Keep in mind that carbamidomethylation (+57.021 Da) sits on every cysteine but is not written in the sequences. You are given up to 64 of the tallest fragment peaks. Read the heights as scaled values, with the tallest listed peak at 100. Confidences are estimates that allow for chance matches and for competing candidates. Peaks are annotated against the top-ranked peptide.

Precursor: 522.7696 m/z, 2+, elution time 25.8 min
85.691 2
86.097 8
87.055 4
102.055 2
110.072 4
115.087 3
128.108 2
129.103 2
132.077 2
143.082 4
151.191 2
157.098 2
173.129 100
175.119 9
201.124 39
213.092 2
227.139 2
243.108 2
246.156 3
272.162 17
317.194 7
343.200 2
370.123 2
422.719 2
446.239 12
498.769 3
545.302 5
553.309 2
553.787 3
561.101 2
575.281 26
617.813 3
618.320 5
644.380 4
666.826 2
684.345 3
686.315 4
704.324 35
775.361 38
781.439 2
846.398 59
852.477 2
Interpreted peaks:
175.119 y1
246.156 y2
618.320 y6
201.124 b2
173.129 a2
102.055 Imm-E
ID: TVPEVTGDAR
Certainty: high, 98%
Modifications: none
Calculated mass: 1043.5247 Da
Precursor error: -0.1 ppm
Explained intensity: 36%
Bond coverage: 4 of 9
Protein: Putative POM121-like protein 1-like (A6NNC1)
Location: 19-28
Species: Homo sapiens
Residues whose order the peaks leave open: T1-V2, P3-E4, V5-D8

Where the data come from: Organism of origin: Homo sapiens. Digestion of the proteins employed trypsin. Acquired on Orbitrap Eclipse with HCD.